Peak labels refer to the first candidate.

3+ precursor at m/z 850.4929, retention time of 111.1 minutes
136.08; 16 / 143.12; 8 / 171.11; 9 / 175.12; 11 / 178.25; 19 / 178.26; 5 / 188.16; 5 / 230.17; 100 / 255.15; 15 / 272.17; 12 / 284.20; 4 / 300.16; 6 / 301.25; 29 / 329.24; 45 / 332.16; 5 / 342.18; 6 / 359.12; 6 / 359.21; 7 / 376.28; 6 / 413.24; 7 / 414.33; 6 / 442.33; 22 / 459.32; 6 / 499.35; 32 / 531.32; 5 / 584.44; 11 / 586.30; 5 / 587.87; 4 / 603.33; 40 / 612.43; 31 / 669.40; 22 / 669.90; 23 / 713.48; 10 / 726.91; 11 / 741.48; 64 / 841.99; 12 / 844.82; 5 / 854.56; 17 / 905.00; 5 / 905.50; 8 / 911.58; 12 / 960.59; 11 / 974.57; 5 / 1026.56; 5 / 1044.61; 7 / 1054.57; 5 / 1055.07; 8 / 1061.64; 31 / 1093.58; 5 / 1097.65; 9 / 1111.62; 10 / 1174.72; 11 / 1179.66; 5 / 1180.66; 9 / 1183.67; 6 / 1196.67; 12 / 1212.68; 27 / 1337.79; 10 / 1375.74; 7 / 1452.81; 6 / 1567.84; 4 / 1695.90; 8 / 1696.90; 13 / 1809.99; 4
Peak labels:
* 136.08 = Y immonium
* 143.12 = internal-LG-CO
* 171.11 = internal-LG
* 175.12 = y1
* 230.17 = cleaved tag
* 255.15 = y2-NH3
* 272.17 = y2
* 284.20 = internal-LGL
* 300.16 = internal-GLE
* 301.25 = a1
* 329.24 = b1
* 332.16 = internal-PFS
* 342.18 = y3-NH3
* 359.12 = internal-GADD
* 359.21 = y3
* 413.24 = internal-LGLE
* 414.33 = a2
* 442.33 = b2
* 459.32 = internal-TK(+229.16)
* 499.35 = b3
* 531.32 = y7^2
* 584.44 = a4
* 586.30 = y5-NH3
* 587.87 = y8^2
* 603.33 = y5
* 612.43 = b4
* 669.40 = y9^2
* 669.90 = y9^2 iso1
* 713.48 = a5
* 726.91 = y10^2
* 741.48 = b5
* 844.82 = p-NH3^3
* 854.56 = b6
* 905.00 = y14^2
* 905.50 = y14^2 iso1
* 911.58 = b7
* 960.59 = y6
* 1044.61 = y7-NH3
* 1054.57 = y17^2
* 1055.07 = y17^2 iso1
* 1061.64 = y7
* 1097.65 = b9
* 1174.72 = y8
* 1179.66 = b18-NH3^2
* 1212.68 = b10
* 1337.79 = y9
* 1375.74 = b11
* 1452.81 = y10
* 1567.84 = y11
* 1695.90 = y13
* 1696.90 = y13 iso1
Sequence: (+229.16)-VLGLEIGADDYITK(+229.16)PFSPR
Assignment confidence: highly likely
Other contenders: (+229.16)-VIGLELGADDYITK(+229.16)PFSPR (less likely)
The sequence fits with Ile and with Leu.
Elemental formula: C112[13C]8H191N25[15N]2O33
Theoretical neutral mass: 2548.4307 Da
Bond coverage: 17 of 18

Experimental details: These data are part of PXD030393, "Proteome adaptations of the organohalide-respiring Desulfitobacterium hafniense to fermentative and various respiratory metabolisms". The material is from Desulfitobacterium hafniense DCB-2. Conditions of this sample: strain: DCB-2; material: cells; extract: OFF-Gel peptide fraction; fraction: 02. The digesting enzyme was trypsin. Peptides were fragmented with HCD and the spectra were recorded on Orbitrap Fusion Lumos.